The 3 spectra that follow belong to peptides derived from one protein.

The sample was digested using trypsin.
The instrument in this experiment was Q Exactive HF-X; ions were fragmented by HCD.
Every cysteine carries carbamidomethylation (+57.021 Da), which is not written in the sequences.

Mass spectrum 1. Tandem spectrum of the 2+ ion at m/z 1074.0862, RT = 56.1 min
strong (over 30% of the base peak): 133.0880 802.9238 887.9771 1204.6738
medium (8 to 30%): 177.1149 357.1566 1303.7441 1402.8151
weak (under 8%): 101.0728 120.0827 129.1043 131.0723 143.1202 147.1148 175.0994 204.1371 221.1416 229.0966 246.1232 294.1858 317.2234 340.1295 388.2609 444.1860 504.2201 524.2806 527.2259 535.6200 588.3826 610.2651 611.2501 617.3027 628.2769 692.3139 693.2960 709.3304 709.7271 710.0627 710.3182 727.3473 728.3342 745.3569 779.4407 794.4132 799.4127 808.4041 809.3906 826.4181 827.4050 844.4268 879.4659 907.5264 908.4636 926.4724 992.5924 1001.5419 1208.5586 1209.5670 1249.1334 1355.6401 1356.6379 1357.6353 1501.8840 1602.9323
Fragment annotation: 147.1148: y1 | 204.1371: y2 | 317.2234: y3 | 388.2609: y4 | 588.3826: y6 | 992.5924: y9 | 1204.6738: y11 | 1303.7441: y12 | 1402.8151: y13 | 1501.8840: y14 | 1602.9323: y15 | 229.0966: b2 | 357.1566: b3 | 444.1860: b4 | 745.3569: b7 | 844.4268: b8 | 129.1043: y1-H2O | 340.1295: b3-NH3 | 527.2259: b5-H2O | 628.2769: b6-H2O | 727.3473: b7-H2O | 728.3342: b7-NH3 | 826.4181: b8-H2O | 827.4050: b8-NH3 | 926.4724: b9-NH3 | 617.3027: int PDYQL | 101.0728: Q immonium
Candidate peptides: {"NNQSTTVVVPDYQLSLAIGK": "high, 99%"}

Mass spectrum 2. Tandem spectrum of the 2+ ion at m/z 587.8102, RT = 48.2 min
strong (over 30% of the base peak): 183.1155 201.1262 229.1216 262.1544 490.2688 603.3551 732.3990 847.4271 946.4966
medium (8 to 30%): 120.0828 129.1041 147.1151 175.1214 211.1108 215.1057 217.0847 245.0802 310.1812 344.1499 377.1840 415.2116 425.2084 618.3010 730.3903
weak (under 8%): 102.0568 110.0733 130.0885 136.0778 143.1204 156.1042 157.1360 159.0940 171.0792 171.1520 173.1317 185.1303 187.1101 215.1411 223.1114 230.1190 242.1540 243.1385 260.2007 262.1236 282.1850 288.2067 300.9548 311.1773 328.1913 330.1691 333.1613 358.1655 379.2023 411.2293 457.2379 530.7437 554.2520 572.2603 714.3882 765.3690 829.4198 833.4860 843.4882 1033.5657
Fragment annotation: 175.1214: y1 | 262.1544: y2 | 377.1840: y3 | 490.2688: y4 | 603.3551: y5 | 732.3990: y6 | 847.4271: y7 | 946.4966: y8 | 229.1216: b2 | 328.1913: b3 | 572.2603: b5 | 714.3882: y6-H2O | 829.4198: y7-H2O | 415.2116: y7-H2O++ | 211.1108: b2-H2O | 310.1812: b3-H2O | 425.2084: b4-H2O | 554.2520: b5-H2O | 102.0568: a1 | 201.1262: a2 | 187.1101: int VD-CO | 215.1057: int VD | 215.1411: int EI-CO | 217.0847: int DE-CO | 243.1385: int EI | 245.0802: int DE | 344.1499: int VDE | 358.1655: int DEI | 457.2379: int VDEI
Candidate peptides: {"EVVDEILDSR": "high, 99%"}

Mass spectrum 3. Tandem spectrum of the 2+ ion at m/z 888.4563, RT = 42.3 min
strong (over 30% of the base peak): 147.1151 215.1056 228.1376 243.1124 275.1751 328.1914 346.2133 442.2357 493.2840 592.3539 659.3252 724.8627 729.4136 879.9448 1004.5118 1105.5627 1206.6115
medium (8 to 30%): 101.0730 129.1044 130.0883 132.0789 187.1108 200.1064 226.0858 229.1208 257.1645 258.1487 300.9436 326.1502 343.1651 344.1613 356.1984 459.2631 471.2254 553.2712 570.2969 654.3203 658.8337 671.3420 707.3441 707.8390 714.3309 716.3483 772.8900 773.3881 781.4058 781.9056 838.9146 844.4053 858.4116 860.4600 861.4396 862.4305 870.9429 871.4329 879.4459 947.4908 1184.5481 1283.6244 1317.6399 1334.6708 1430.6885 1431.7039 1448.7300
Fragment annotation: 147.1151: y1 | 275.1751: y2 | 346.2133: y3 | 493.2840: y4 | 592.3539: y5 | 729.4136: y6 | 860.4600: y7 | 947.4908: y8 | 1004.5118: y9 | 1105.5627: y10 | 1206.6115: y11 | 1334.6708: y12 | 724.8627: y13++ | 781.4058: y14++ | 838.9146: y15++ | 215.1056: b2 | 328.1914: b3 | 442.2357: b4 | 570.2969: b5 | 671.3420: b6 | 1184.5481: b11 | 1283.6244: b12 | 1430.6885: b13 | 129.1044: y1-H2O | 130.0883: y1-NH3 | 257.1645: y2-H2O | 258.1487: y2-NH3 | 1317.6399: y12-NH3 | 658.8337: y12-H2O++ | 659.3252: y12-NH3++ | 716.3483: y13-NH3++ | 772.8900: y14-NH3++ | 553.2712: b5-NH3 | 654.3203: b6-NH3 | 707.3441: b13-NH3++ | 187.1108: a2 | 879.4459: p-H2O++ | 879.9448: p-NH3++ | 200.1064: int AQ | 228.1376: int IN | 229.1208: int DI | 243.1124: int NQ | 326.1502: int NQT-H2O | 343.1651: int DIN | 344.1613: int NQT | 356.1984: int INQ | 471.2254: int DINQ | 101.0730: Q immonium | 773.3881: y14-NH3++ isotope | 781.9056: y14++ isotope | 1431.7039: b13 isotope
Candidate peptides: {"VDINQTTGSMHVFAQK": "high, 99%"}

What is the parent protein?
Transcription termination/antitermination protein NusA (nusA, A0A1D2LU93, Brochothrix thermosphacta).

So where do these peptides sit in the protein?
VDINQTTGSMHVFAQK (47-62), EVVDEILDSR (63-72), NNQSTTVVVPDYQLSLAIGK (300-319).

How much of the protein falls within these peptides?
46 of 397 residues (12%).